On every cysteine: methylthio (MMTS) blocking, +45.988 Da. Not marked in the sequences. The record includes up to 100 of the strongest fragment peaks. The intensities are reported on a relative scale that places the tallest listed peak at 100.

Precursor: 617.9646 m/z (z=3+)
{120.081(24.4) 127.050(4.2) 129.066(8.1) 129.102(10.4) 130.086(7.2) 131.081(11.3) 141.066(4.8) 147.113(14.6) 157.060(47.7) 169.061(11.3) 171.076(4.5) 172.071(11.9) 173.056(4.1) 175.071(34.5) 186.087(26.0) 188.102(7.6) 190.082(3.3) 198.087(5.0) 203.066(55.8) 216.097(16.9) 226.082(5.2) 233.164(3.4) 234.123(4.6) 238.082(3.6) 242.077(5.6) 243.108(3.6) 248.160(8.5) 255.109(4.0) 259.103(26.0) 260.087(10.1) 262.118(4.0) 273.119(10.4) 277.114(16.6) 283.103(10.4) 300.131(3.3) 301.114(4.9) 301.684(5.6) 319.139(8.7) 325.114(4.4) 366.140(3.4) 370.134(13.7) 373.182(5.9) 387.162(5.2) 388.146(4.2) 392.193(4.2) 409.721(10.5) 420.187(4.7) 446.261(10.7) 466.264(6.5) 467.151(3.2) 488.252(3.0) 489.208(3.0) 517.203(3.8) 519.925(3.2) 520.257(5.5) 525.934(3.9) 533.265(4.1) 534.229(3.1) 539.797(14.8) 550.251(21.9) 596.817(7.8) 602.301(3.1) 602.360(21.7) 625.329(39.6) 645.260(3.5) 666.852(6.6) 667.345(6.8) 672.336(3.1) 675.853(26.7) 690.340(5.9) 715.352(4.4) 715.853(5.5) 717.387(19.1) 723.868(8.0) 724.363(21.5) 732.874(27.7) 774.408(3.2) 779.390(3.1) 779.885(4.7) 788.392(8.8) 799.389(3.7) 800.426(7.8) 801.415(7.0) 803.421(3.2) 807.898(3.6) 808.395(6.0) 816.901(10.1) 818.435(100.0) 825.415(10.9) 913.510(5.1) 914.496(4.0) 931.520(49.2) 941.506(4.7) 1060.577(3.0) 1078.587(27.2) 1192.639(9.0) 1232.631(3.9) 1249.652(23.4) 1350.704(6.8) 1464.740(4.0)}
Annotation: 818.435: y7, 203.066: b2, 931.520: y8, 625.329: y11++, 175.071: a2, 732.874: y13++, 1078.587: y9, 675.853: y12++, 186.087: GQ internal, 120.081: imm. F, 1249.652: y11, 602.360: y5, 724.363: y13-NH3++, 717.387: y6, 216.097: NT internal, 539.797: y9++, 147.113: y1, 370.134: b4-H2O, 172.071: GN internal, 825.415: y15++, 446.261: y4, 409.721: y7++, 129.102: y1-H2O, 273.119: NTG internal, 260.087: b3, 816.901: y15-NH3++, 1192.639: y10, 788.392: y14-NH3++, 319.139: GNF internal, 248.160: y2, 723.868: y13-H2O++, 596.817: y10++, 800.426: y7-H2O, 188.102: NT-CO internal, 130.086: y1-NH3, 801.415: y7-NH3, 667.345: y12-NH3++, 1350.704: y12, 666.852: y12-H2O++, 466.264: y8++, 373.182: TDR internal, 301.684: y5++, 242.077: b3-H2O, 387.162: NTGN internal, 913.510: y8-H2O, 198.087: NT-H2O internal, 301.114: DGQ internal, 420.187: TGNF internal, 234.123: NF-CO internal, 388.146: b4, 173.056: DG internal, 262.118: NF internal, 914.496: y8-NH3, 1464.740: y13, 255.109: NTG-H2O internal, 1232.631: y11-NH3, 243.108: QN internal, 300.131: GQN internal, 1060.577: y9-H2O
Ranking:
1) SDGQNTGNFITDRPTTK - 0.99
Chemical formula: C76H122N24O30 | Calculated mass: 1850.8759 Da | Error: -2.1 ppm | Backbone bonds with an ion: 14 of 16 | Order taken from the database: S1-D2, P14-T15

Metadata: Sample: Marchantia polymorpha. The sample was digested using trypsin. Precursors were fragmented using HCD; instrument: Orbitrap Exploris 480.